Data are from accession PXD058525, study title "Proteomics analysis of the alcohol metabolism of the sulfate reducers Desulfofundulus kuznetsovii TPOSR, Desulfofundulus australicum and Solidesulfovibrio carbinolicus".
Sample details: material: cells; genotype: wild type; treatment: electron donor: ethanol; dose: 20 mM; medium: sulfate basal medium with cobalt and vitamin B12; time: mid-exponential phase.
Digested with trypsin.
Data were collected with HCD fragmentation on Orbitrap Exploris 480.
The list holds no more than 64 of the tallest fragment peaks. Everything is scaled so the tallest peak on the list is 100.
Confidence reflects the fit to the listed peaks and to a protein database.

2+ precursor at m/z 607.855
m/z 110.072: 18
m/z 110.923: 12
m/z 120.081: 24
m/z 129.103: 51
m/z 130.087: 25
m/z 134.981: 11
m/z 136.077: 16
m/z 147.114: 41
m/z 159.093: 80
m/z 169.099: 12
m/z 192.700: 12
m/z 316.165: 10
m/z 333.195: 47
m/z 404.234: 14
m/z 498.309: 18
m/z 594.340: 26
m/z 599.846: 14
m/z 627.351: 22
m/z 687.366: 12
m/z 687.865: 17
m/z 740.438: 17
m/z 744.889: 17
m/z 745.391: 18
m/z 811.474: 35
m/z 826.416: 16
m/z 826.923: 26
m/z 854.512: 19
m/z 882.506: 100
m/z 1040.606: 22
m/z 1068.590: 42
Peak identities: [(147.114, "y1 +K"), (333.195, "y2 +W"), (404.234, "y3 +A"), (498.309, "b4"), (627.351, "b5 +E"), (740.438, "b6 +L"), (811.474, "b7 +A"), (882.506, "b8 +A"), (1068.590, "b9 +W"), (129.103, "y1-H2O"), (130.087, "y1-NH3"), (316.165, "y2-NH3"), (854.512, "a8"), (159.093, "W immonium")]
Peptide: RLLDELAAWK, 99%
PTMs: none | Intensity explained: 66% | Backbone bonds with an ion: 6 of 9 | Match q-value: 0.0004 | From protein: Radical SAM protein (C3Y92_07695, A0A4P6HJ54) | Position in protein: 66-75 | Residues whose order the peaks leave open: R1-D4